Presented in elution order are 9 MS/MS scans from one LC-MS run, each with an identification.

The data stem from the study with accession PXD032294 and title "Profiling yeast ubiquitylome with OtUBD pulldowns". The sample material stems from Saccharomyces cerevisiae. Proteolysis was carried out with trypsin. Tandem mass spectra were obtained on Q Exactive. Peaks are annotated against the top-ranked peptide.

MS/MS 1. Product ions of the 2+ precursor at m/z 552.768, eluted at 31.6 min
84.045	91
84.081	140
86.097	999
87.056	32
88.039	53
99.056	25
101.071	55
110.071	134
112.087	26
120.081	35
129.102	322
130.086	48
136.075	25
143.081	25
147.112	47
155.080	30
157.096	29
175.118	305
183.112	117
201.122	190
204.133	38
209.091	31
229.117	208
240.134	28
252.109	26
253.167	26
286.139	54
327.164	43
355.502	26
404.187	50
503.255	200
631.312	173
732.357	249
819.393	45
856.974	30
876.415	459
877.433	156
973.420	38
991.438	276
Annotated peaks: y1 +R 175.12; y3 +ND 404.19; y4 +V 503.26; y5 +Q 631.31; y6 +T 732.36; y7 +S 819.39; y8 +G 876.42; y9 +D 991.44; b2 +LD 229.12; b3 +G 286.14; y9-H2O 973.42; a2 201.12; Imm-Q-NH3 84.05; Imm-L/I 86.10; Imm-N 87.06; Imm-D 88.04; Imm-Q 101.07; Imm-R-NH3 112.09
Likeliest peptide: LDGSTQVNDR (99%)
Elemental formula: C43H73N15O19
From protein: ATP-dependent helicase FUN30 (FUN30, P31380)
Protein positions: 996-1005
Species: Saccharomyces cerevisiae
Precursor neutral mass: 1103.521 Da
Order not fixed by the main ion series: N8-D9

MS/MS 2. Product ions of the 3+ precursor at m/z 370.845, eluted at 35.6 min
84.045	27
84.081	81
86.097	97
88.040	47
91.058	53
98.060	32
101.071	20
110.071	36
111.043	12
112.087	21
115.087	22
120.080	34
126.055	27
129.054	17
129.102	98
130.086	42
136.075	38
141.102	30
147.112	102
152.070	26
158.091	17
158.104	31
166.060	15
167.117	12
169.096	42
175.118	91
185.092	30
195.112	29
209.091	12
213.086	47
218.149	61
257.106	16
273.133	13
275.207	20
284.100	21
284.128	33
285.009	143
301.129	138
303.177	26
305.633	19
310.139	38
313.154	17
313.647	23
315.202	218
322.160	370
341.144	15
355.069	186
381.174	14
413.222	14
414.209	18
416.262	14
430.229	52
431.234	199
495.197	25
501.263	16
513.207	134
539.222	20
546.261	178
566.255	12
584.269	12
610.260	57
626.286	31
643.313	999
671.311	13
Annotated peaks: y1 +K 147.11; y2 +A 218.15; y3 +P 315.20; y3^2 158.10; y4 +D 430.23; y5 +A 501.26; b2 +YH 301.13; b4 +PD 513.21; b4^2 257.11; b5 +P 610.26; b5^2 305.63; y1-H2O 129.10; y1-NH3 130.09; b4-H2O 495.20; a2 273.13; int. PDP 310.14; int. PDPA 381.17; Imm-K-NH3 84.08; Imm-D 88.04; Imm-H 110.07; Imm-Y 136.08
Likeliest peptide: YHPDPADPAK (99%)
Elemental formula: C50H71N13O16
From protein: Lysine--tRNA ligase, cytoplasmic (KRS1, P15180)
Protein positions: 376-385
Species: Saccharomyces cerevisiae
Precursor neutral mass: 1109.513 Da
Order not fixed by the main ion series: Y1-H2, P3-D4

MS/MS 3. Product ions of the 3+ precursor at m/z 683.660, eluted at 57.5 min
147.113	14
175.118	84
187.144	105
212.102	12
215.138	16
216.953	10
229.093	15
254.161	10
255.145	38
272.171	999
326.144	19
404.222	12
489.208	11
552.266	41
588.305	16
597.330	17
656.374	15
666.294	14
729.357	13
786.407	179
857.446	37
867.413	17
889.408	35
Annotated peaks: y1 +R 175.12; y2 +P 272.17; y5 +TSQ 588.31; y7 +PT 786.41; y8 +A 857.45; y16^2 867.41; b2 +NN 229.09; y2-H2O 254.16; y2-NH3 255.15; int. PN 212.10; int. PNN 326.14; int. PNNY 489.21
Likeliest peptide: NNSSTTVPNNYAPTTSQPR (90%)
Elemental formula: C84H133N27O33
From protein: Magnesium transporter ALR1 (ALR1, Q08269)
Protein positions: 668-686
Species: Saccharomyces cerevisiae
Precursor neutral mass: 2047.958 Da
Order not fixed by the main ion series: S4-Y11, P13-T14, T15-Q17

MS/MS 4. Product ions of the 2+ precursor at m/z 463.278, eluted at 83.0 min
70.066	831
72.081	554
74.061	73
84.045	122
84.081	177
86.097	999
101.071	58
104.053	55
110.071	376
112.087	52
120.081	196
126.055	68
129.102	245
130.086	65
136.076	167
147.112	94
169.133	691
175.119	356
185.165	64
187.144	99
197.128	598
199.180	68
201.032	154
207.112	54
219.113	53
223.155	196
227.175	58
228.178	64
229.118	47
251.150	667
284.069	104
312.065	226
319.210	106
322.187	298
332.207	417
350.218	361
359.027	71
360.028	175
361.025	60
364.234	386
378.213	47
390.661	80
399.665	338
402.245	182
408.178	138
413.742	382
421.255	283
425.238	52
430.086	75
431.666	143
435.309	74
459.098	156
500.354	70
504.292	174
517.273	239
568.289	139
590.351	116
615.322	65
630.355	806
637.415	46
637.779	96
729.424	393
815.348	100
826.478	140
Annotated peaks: y1 +R 175.12; y3 +LN 402.25; y4 +D 517.27; y5 +I 630.36; y6 +V 729.42; y7 +P 826.48; y7^2 413.74; b2 +VP 197.13; a2 169.13; int. ID 229.12; int. PVID 425.24; Imm-P 70.07; Imm-V 72.08; Imm-L/I 86.10; Imm-R-NH3 112.09
Likeliest peptide: VPVIDLNR (99%)
Elemental formula: C41H72N12O12
From protein: Cell division cycle protein CDT1 (TAH11, P47112)
Protein positions: 15-22
Species: Saccharomyces cerevisiae
Precursor neutral mass: 924.541 Da
Order not fixed by the main ion series: L6-N7

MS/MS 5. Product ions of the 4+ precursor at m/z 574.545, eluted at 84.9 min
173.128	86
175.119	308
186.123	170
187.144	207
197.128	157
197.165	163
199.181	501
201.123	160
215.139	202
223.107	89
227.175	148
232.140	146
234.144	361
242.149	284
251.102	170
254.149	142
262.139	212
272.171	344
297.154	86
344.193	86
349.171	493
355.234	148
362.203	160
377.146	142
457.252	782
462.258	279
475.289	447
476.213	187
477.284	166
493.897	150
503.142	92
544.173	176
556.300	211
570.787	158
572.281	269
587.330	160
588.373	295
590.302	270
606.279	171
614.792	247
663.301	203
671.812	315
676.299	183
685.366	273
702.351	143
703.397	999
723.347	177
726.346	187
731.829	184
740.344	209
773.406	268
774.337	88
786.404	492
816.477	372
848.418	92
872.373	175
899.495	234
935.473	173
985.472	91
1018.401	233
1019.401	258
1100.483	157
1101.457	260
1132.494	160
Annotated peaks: y2 +DK 262.14; y3 +S 349.17; y4 +I 462.26; y6 +IQ 703.40; y7 +L 816.48; b10^2 614.79; b11^2 +N 671.81; b12^2 +H 740.34; b12^3 493.90; b10-NH3^2 606.28; b11-NH3^2 663.30; b12-NH3^2 731.83; int. LIQ 355.23
Likeliest peptide: KLDNEREDLDNHLIQISDK (90%)
Elemental formula: C96H159N29O36
From protein: Protein GCN20 (GCN20, P43535)
Protein positions: 316-334
Species: Saccharomyces cerevisiae
Precursor neutral mass: 2294.151 Da
Order not fixed by the main ion series: K1-D10, I14-Q15, D18-K19

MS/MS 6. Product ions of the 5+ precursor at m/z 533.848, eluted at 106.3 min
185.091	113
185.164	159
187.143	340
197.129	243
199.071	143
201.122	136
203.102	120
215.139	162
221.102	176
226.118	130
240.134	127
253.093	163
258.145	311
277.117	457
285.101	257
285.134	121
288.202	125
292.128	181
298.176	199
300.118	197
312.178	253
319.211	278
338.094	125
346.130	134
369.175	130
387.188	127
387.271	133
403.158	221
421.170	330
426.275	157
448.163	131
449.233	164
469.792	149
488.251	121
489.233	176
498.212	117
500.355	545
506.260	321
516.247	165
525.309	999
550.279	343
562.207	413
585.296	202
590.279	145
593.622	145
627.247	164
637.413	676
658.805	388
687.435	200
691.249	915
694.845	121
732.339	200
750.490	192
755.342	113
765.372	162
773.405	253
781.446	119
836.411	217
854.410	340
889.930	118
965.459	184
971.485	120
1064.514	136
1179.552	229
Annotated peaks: y2 +HR 312.18; y3 +H 449.23; y4 +T 550.28; y6 +SQ 765.37; y7 +A 836.41; y8 +E 965.46; y9 +V 1064.51; y10 +D 1179.55; y10^2 590.28; y11^2 +H 658.81; y12^2 +F 732.34; y15^2 +TTL 889.93; y15^3 593.62; b2 +HM[+15.9949] 285.10; b3 +Y 448.16; b4 +N 562.21; b5 +E 691.25; b5^2 346.13; b2-CH4SO 221.10; b4-CH4SO 498.21; b5-CH4SO 627.25; int. PVT 298.18; int. VEAS 387.19
Likeliest peptide: HM[+15.9949]YNEPVTTLFHDVEASQTHHR (99%)
Elemental formula: C115H169N35O37S
From protein: Arginine permease CAN1 (CAN1, P04817)
Protein positions: 14-35
Species: Saccharomyces cerevisiae
Precursor neutral mass: 2664.204 Da
Order not fixed by the main ion series: H1-M2, P6-V7, T8-L10, S17-Q18, H21-R22

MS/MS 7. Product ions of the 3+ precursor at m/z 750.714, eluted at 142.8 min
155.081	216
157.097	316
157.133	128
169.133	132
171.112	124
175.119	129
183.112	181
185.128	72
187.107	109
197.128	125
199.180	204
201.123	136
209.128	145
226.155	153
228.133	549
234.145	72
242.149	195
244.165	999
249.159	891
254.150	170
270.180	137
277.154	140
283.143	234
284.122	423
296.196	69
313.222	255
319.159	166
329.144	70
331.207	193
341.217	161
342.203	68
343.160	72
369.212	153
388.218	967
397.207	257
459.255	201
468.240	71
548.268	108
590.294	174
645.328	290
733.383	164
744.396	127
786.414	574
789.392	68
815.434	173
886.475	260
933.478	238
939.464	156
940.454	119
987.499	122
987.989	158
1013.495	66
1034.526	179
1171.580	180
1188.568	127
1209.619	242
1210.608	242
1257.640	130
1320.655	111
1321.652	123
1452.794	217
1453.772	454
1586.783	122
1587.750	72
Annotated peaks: y2 +SK 234.15; y4 +PG 388.22; y5 +A 459.26; y6 +M 590.29; y8 +PV 786.41; y9 +F 933.48; y10 +T 1034.53; y11 +H 1171.58; y15^2 789.39; y19^2 987.50; b2 +YI 277.15; b7 744.40; a2 249.16; int. PGE 284.12; int. IPGE 397.21
Likeliest peptide: YIPGEIASTFHTFPVMAPGSK (99%)
Elemental formula: C105H156N24O29S
From protein: RNA exonuclease 1 (RNH70, P53331)
Protein positions: 129-149
Species: Saccharomyces cerevisiae
Precursor neutral mass: 2249.120 Da
Order not fixed by the main ion series: Y1-I2, P3-I6, S8-F10, P14-V15, P18-G19, S20-K21

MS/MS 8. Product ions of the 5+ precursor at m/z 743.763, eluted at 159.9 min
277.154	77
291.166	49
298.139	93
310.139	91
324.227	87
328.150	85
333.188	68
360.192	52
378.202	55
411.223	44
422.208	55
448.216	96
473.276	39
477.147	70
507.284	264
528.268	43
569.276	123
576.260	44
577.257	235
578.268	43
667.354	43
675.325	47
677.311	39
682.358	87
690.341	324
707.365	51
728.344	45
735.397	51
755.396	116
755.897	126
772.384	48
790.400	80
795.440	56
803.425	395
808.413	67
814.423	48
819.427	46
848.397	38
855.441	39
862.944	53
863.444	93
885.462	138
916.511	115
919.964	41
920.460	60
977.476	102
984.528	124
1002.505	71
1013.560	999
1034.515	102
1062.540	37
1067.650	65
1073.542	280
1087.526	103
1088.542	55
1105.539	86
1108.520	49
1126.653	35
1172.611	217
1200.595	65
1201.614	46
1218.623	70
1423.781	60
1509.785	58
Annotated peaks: y3 +GSK 291.17; y4 +M 422.21; y5 +F 569.28; y6 +I 682.36; y7 +L 795.44; y13 1509.79; y13^2 755.40; y15^2 +GA 819.43; y16^2 +S 862.94; y17^2 +D 920.46; y18^2 +N 977.48; y20^2 +C[+45.9877]L 1108.52; y23^3 +PTE 848.40; b8 855.44; b9 +F 1002.51; b10 +A 1073.54; b11 +V 1172.61; b10-H2O^2 528.27; int. PTE-H2O 310.14; int. PTE 328.15; int. PTEC[+45.9877] 477.15; int. PLVHGY 667.35; y13^2 13C 755.90; y16^2 13C 863.44
Likeliest peptide: TSPLVHGYFAVPTEC[+45.9877]LNDSGAPHTLEHLIFMGSK (90%)
Elemental formula: C166H252N42O49S3
From protein: Uncharacterized protein YOL098C (YOL098C, Q12496)
Protein positions: 38-71
Species: Saccharomyces cerevisiae
Precursor neutral mass: 3713.779 Da
Order not fixed by the main ion series: T1-Y8, P12-E14, C15-L16, G20-A21, P22-H27, G32-K34

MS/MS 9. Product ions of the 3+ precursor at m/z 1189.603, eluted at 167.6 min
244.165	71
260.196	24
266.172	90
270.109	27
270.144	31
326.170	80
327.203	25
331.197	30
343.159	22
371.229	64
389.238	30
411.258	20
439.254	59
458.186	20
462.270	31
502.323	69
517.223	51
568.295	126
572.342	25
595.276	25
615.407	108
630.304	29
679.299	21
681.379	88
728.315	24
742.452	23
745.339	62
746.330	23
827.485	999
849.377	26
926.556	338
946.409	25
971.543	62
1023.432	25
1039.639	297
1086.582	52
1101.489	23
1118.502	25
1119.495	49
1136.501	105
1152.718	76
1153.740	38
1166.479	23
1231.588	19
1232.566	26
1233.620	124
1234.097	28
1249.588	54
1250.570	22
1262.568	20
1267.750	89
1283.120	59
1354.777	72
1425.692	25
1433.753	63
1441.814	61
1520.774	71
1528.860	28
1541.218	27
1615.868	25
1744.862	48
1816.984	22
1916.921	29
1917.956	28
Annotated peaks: y2 +LK 260.20; y3 +E 389.24; y4 +I 502.32; y5 +L 615.41; y7 +PD 827.49; y8 +V 926.56; y9 +I 1039.64; y10 +I 1152.72; y11 +D 1267.75; y12 +S 1354.78; y13 +S 1441.81; y14 +S 1528.86; y15 +S 1615.87; b5 517.22; b6 +L 630.30; b7 +D 745.34; b9 +YD 1023.43; b10 +L 1136.50; b11 +I 1249.59; y3-H2O 371.23; b3-H2O 270.14; b7-NH3 728.32; b10-H2O 1118.50; b10-NH3 1119.50; b11-H2O 1231.59; b11-NH3 1232.57; int. PDL 326.17; int. LND 343.16; int. PDLI 439.25; int. NDLD 458.19; int. PDLIE 568.30; int. PDLIEL 681.38
Likeliest peptide: SSLNDLDYDLIADTITNSSSSSDIIVPDLIELK (99%)
Elemental formula: C154H252N36O60
From protein: Nucleoporin NUP188 (NUP188, P52593)
Protein positions: 468-500
Species: Saccharomyces cerevisiae
Precursor neutral mass: 3565.787 Da
Order not fixed by the main ion series: S1-D5, Y8-D9, A12-S18, P27-D28, L32-K33